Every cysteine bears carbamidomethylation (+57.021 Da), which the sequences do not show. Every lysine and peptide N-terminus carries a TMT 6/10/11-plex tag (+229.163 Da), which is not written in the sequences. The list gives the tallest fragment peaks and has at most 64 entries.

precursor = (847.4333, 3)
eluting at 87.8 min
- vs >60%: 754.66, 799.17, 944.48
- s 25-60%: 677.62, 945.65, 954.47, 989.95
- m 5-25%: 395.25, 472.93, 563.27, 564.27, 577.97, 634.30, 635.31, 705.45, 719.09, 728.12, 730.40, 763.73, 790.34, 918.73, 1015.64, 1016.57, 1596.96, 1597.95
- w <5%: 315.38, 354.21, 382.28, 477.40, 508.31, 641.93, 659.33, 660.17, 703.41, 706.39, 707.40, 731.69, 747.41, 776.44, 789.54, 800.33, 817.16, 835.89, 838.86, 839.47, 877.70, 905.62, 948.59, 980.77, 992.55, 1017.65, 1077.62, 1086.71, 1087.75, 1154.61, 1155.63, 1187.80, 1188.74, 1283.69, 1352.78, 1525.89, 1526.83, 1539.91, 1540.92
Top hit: NWEAPQQAQATAAPAAAAPAPAAH [confident, 99%]
Calculated mass: 2539.2771 Da; Error: +0.4 ppm; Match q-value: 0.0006; Termini: one end was not made by the enzyme; Order taken from the database: N1-E3, P5-A8, Q9-A10, P14-A15, P19-A20, P21-H24
Ions assigned: 395.25 y4, 472.93 y11 2+, 508.31 y12 2+, 563.27 y6, 564.27 y6 isotope, 634.30 y7, 635.31 y7 isotope, 659.33 b3, 660.17 b3 isotope, 677.62 b10 2+, 705.45 y8, 706.39 y8 isotope, 728.12 b11 2+, 730.40 b4, 754.66 b12-H2O 2+, 763.73 b12 2+, 776.44 y9, 790.34 b13-H2O 2+ or b13-NH3 2+, 799.17 b13 2+, 918.73 b16 2+, 944.48 y11, 945.65 y11 isotope, 954.47 b17 2+, 980.77 b18-H2O 2+, 989.95 b18 2+, 1015.64 y12, 1016.57 y12 isotope, 1086.71 y13, 1087.75 y13 isotope, 1154.61 b8, 1155.63 b8 isotope, 1187.80 y14, 1188.74 y14 isotope, 1525.89 b12, 1526.83 b12 isotope, 1596.96 b13, 1597.95 b13 isotope

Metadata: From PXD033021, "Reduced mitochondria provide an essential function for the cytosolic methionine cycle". The sample was sourced from Paratrimastix pyriformis. Sample details: material: cells; tmt channels: differential centrifugation subcellular fractions (LOPIT). Protein digestion was performed with trypsin. Instrument = Orbitrap Fusion; fragmentation = CID. Low-resolution MS/MS; allow 0.5 m/z on fragment masses.